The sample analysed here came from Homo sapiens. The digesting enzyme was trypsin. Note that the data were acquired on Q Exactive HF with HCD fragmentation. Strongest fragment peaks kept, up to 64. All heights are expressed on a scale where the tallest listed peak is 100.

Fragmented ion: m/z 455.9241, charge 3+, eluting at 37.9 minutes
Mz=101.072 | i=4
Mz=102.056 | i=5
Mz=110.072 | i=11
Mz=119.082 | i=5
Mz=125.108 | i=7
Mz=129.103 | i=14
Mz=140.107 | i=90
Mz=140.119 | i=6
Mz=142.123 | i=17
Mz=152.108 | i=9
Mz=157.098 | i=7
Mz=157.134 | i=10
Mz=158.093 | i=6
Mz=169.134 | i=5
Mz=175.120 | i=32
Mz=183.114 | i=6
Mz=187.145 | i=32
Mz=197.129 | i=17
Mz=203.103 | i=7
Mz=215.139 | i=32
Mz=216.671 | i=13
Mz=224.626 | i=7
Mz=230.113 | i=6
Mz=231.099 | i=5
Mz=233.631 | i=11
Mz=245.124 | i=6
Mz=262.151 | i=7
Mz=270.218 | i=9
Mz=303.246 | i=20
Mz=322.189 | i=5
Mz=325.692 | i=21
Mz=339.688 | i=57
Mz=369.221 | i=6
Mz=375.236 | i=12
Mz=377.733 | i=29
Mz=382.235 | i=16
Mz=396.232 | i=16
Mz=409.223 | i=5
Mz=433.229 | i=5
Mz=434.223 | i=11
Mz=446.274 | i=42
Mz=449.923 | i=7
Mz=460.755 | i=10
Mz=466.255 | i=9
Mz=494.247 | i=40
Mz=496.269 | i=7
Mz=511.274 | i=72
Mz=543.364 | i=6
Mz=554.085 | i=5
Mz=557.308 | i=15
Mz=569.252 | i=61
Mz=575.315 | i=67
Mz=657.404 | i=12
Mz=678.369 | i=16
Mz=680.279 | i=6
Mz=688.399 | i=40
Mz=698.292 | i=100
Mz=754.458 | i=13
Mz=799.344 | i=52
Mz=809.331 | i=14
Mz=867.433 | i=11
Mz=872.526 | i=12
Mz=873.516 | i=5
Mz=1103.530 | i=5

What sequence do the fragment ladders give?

The precursor's neutral mass is 1364.750 Da, given m/z 455.9241 and charge 3+.

y series | from C-terminus | start H2O + H+ (19.018):
y1 175.120: +156.102 = R
y2 262.151: +87.031 = S
y3 375.236: +113.085 = L/I
y4 446.274: +71.038 = A
y5 575.315: +129.041 = E
y6 688.399: +113.084 = L/I
y 872.526: +184.127 = possibly A + L/I (order not shown)
Step from the last y ion to MH+: 493.23 = a gap (residues unknown)

Reading the b ions from the N-terminus, with a proton (1.007) as the start:
b 494.247: +493.240 = a gap (residues unknown)
b 678.369: +184.122 = possibly A + L/I (order not shown)

These singly charged ions give only part of the sequence: [493.240][184.122]LEALSR. L stands for leucine or isoleucine, which have the same mass.

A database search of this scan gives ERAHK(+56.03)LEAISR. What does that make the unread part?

ERAH weighs 493.240, for the gap of 493.240.
K(+56.03) weighs 184.121, for the gap of 184.122.
Total: 1364.752 Da calculated, 1364.750 Da from the precursor.

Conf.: 0.90
Assigned peaks: [(575.315, "y5"), (339.688, "b5^2"), (446.274, "y4"), (494.247, "b4"), (688.399, "y6"), (175.120, "y1"), (678.369, "b5"), (396.232, "b6^2"), (557.308, "y5-H2O"), (375.236, "y3"), (872.526, "y7"), (110.072, "imm. H"), (460.755, "b7^2"), (466.255, "a4"), (262.151, "y2"), (496.269, "b8^2"), (449.923, "precursor-H2O^3"), (245.124, "y2-NH3"), (158.093, "y1-NH3"), (102.056, "a1")]